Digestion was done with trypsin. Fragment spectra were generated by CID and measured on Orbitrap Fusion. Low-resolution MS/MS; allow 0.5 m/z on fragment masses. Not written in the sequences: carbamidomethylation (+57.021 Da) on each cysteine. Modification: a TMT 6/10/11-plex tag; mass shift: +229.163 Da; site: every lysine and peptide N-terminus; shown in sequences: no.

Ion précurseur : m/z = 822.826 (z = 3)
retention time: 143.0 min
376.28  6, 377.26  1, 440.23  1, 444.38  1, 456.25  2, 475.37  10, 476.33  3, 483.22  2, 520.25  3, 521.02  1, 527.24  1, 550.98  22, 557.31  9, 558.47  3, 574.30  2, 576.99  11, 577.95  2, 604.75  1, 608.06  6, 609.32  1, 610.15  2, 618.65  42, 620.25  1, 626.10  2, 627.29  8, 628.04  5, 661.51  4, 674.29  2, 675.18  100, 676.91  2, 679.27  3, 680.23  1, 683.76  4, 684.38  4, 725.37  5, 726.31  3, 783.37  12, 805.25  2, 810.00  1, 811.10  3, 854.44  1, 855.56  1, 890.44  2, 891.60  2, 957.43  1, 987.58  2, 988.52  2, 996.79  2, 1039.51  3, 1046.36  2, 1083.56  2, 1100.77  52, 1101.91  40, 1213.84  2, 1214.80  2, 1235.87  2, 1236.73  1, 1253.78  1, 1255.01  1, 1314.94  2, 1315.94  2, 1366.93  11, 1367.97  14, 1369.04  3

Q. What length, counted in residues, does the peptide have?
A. The peptide has 19 residues.

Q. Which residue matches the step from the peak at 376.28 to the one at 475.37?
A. The step is 99.09; valine (V) has residue mass 99.07 and matches it.

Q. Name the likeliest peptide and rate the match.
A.
1. LTIPAEGQLTIPINDSVVK - 0.99

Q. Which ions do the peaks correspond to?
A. 376.28 -> y1 | 475.37 -> y2 | 661.51 -> y4 | 1100.77 -> y8 | 550.98 -> y8^2 | 557.31 -> b3 | 725.37 -> b5 | 1039.51 -> b8 | 576.99 -> b9^2 | 627.29 -> b10^2 | 1366.93 -> b11 | 1046.36 -> b18^2 | 1235.87 -> b10-H2O | 618.65 -> b10-H2O^2 | 675.18 -> b11-H2O^2 | 987.58 -> b17-H2O^2 | 377.26 -> y1 isotope | 476.33 -> y2 isotope | 558.47 -> b3 isotope | 726.31 -> b5 isotope | 1101.91 -> y8 isotope | 1236.73 -> b10-H2O isotope

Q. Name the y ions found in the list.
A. y1, y2, y4 and y8.

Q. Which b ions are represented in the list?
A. b3, b5, b8, b9, b10, b11 and b18.